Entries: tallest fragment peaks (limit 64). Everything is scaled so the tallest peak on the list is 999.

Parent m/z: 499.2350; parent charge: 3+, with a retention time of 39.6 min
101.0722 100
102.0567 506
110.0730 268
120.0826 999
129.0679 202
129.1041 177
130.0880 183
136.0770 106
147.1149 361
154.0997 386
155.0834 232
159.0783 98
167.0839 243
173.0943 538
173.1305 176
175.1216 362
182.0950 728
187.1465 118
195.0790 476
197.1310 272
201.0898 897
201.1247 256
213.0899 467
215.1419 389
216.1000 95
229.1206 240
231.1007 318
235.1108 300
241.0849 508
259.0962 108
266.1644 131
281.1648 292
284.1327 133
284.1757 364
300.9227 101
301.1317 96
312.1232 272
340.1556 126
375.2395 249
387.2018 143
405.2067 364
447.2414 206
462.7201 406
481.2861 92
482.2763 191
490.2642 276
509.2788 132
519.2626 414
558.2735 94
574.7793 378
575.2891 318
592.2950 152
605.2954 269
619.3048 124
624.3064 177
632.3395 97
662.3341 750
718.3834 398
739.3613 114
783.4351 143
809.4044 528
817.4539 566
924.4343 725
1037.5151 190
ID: EEAEIDFSQYHK
Confidence: 99%
Theoretical neutral mass: 1494.6627 Da | Precursor error: +13.7 ppm | Backbone bonds with an ion: 8 of 11 | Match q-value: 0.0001 | Precursor neutral mass: 1494.683 Da | Residues whose order the peaks leave open: A3-E4, S8-Q9
Peak identities:
- immonium Q, 101.0722
- a1, 102.0567
- immonium H, 110.0730
- immonium F, 120.0826
- y1-H2O, 129.1041
- y1-NH3, 130.0880
- immonium Y, 136.0770
- y1, 147.1149
- internal EA-CO, 173.0943
- internal EA, 201.0898
- internal ID-CO, 201.1247
- internal SQ, 216.1000
- internal ID, 229.1206
- a2, 231.1007
- internal FS, 235.1108
- b2-H2O, 241.0849
- b2, 259.0962
- y2-H2O, 266.1644
- y2, 284.1757
- internal YH, 301.1317
- b3-H2O, 312.1232
- y6(2+), 405.2067
- y3, 447.2414
- y7(2+), 462.7201
- y8(2+), 519.2626
- y4-NH3, 558.2735
- y9-H2O(2+), 574.7793
- y10(2+), 619.3048
- y5, 662.3341
- y6, 809.4044
- y7, 924.4343
- y8, 1037.5151

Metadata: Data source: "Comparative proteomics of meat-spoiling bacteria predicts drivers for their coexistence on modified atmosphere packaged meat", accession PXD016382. Experimental condition: material: bacterial cells; medium: meat simulation medium; time: exponential growth phase. Digestion was done with trypsin. Instrument and fragmentation method: Q Exactive HF-X, HCD.